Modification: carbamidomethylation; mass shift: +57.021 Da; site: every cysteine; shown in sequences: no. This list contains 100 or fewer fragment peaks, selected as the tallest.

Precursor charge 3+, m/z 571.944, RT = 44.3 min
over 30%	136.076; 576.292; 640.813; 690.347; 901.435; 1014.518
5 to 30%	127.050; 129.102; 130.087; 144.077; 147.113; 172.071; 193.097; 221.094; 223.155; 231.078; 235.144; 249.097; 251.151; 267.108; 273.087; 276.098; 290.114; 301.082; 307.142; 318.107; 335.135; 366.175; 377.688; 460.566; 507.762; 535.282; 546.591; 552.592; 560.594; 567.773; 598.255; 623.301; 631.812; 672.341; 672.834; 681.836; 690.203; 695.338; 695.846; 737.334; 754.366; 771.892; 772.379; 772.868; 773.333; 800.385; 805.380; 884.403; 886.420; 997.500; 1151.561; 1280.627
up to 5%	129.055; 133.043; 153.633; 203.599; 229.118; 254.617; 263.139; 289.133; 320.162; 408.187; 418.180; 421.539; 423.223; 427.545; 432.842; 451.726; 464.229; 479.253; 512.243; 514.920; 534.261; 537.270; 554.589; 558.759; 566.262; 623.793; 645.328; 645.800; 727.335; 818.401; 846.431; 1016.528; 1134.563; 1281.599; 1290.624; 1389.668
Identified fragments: 147.113 = y1 | 307.142 = y2 | 754.366 = y5 | 377.688 = y5++ | 901.435 = y6 | 1014.518 = y7 | 507.762 = y7++ | 576.292 = y8++ | 1280.627 = y9 | 640.813 = y9++ | 690.347 = y10++ | 460.566 = y10+++ | 514.920 = y11+++ | 800.385 = y12++ | 172.071 = b2 | 335.135 = b3 | 129.102 = y1-H2O | 130.087 = y1-NH3 | 289.133 = y2-H2O | 290.114 = y2-NH3 | 418.180 = y3-NH3 | 737.334 = y5-NH3 | 884.403 = y6-NH3 | 997.500 = y7-NH3 | 1134.563 = y8-NH3 | 567.773 = y8-NH3++ | 681.836 = y10-NH3++ | 318.107 = b3-NH3 | 1389.668 = b11-H2O | 695.338 = b11-H2O++ | 144.077 = a2 | 566.262 = precursor-NH3+++ | 193.097 = int. GY-CO | 221.094 = int. GY | 223.155 = int. HL-CO | 229.118 = int. VE | 235.144 = int. YV-CO | 249.097 = int. EH-H2O | 251.151 = int. HL | 263.139 = int. YV | 267.108 = int. EH | 320.162 = int. GYV | 366.175 = int. VEH | 133.043 = imm C(cam) | 136.076 = imm Y
Sequence: NGYVEHLFRYQCK
Reliability: 99%
Elemental formula: C77H112N22O21S
Theoretical neutral mass: 1712.8093 Da
Intensity explained: 69%
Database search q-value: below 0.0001
Source protein: Haptoglobin-related protein (HPR, P00739)
Protein positions: 42-54
Protein's organism: Homo sapiens
Cleavage: one end was not made by the enzyme

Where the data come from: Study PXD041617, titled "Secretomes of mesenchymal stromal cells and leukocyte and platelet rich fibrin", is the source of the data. The sample comes from Homo sapiens. The digesting enzyme was trypsin. The instrument in this experiment was LTQ Orbitrap Elite; ions were fragmented by HCD.